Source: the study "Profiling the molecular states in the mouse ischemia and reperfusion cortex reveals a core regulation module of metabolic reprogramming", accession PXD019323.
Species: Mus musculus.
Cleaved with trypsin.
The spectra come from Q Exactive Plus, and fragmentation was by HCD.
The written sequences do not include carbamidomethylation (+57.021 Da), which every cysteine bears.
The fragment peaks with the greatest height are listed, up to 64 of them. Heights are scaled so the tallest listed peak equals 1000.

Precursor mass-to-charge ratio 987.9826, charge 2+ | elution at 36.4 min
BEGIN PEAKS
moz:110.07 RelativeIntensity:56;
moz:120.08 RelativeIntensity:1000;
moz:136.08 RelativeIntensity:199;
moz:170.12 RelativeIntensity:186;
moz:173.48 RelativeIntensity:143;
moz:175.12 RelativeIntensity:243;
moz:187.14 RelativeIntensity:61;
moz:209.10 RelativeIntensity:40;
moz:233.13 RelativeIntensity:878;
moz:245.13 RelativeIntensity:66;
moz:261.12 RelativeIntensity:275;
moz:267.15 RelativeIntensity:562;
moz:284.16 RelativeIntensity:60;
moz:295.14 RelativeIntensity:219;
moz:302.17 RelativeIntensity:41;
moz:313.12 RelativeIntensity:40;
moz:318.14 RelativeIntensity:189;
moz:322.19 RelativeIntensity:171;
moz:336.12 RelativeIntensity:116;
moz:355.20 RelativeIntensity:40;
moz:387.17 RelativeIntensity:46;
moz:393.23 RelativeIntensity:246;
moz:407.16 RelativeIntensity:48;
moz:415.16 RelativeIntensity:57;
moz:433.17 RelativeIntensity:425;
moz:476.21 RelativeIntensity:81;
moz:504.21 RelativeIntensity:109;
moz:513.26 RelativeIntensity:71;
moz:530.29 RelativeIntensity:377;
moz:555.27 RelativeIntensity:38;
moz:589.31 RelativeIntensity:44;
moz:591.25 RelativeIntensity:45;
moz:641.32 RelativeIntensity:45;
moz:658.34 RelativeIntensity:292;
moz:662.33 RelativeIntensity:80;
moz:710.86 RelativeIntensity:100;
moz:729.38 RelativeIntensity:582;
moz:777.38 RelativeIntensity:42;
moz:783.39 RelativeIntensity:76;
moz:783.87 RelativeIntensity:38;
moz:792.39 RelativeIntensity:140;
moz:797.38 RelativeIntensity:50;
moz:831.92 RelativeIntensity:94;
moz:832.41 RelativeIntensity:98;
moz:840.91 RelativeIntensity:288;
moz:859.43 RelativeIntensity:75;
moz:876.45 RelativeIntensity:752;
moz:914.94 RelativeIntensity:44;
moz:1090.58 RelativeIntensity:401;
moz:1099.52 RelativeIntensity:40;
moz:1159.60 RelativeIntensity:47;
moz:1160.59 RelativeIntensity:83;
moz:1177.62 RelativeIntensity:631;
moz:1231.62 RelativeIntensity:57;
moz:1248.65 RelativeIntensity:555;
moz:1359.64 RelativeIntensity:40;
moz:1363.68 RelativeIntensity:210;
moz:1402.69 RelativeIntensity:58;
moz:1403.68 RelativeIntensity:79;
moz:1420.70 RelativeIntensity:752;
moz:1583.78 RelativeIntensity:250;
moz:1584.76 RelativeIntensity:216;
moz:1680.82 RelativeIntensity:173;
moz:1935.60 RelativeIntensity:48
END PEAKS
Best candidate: FFPYGDASK[+86.0368]FAQHAFR
Certainty: 90%
Monoisotopic mass: 1973.9424 Da
Error: +4.2 ppm
Matched intensity: 87%
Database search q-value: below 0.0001
Neutral mass: 1973.951 Da
Annotated peaks: 175.12 is y1 +R, 322.19 is y2 +F, 393.23 is y3 +A, 530.29 is y4 +H, 658.34 is y5 +Q, 729.38 is y6 +A, 876.45 is y7 +F, 1090.58 is y8 +K[+86.0368], 1177.62 is y9 +S, 589.31 is y9²⁺, 1248.65 is y10 +A, 1363.68 is y11 +D, 1420.70 is y12 +G, 710.86 is y12²⁺, 792.39 is y13²⁺ +Y, 1680.82 is y14 +P, 840.91 is y14²⁺, 295.14 is b2 +FF, 1099.52 is b9, 513.26 is y4-NH3, 641.32 is y5-NH3, 859.43 is y7-NH3, 1159.60 is y9-H2O, 1160.59 is y9-NH3, 1231.62 is y10-NH3, 1402.69 is y12-H2O, 1403.68 is y12-NH3, 783.39 is y13-H2O²⁺, 783.87 is y13-NH3²⁺, 267.15 is a2, 209.10 is HA internal, 233.13 is PY-CO internal, 245.13 is FP internal, 261.12 is PY internal, 284.16 is SK[+86.0368]-H2O internal, 302.17 is SK[+86.0368] internal, 318.14 is PYG internal, 336.12 is YGD internal, 407.16 is YGDA internal, 433.17 is PYGD internal, 504.21 is PYGDA internal, 591.25 is PYGDAS internal, 110.07 is H immonium, 120.08 is F immonium, 136.08 is Y immonium